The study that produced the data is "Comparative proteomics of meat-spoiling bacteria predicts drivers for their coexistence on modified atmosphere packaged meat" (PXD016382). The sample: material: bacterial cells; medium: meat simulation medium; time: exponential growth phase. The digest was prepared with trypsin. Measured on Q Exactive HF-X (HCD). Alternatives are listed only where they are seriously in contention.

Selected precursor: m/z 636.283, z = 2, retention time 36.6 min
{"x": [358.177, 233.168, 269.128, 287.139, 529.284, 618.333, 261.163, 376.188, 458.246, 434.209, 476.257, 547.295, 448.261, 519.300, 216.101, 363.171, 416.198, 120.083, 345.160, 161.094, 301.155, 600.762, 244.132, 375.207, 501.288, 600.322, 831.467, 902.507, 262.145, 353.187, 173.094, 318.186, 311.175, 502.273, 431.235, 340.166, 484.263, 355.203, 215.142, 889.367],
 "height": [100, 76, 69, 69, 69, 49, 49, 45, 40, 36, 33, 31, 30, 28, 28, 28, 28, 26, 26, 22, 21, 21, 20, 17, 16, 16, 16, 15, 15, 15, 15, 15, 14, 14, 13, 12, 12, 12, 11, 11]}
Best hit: APDVM(ox)MSAYDR
Estimated probability: 40%
Next best: APDVMM(ox)SAYDR (confidence 20%)
Same sequence; the site is what is uncertain.
Measured neutral mass: 1270.551 Da
Labelled peaks for the first candidate: 600.762 = y10²⁺, 889.367 = y7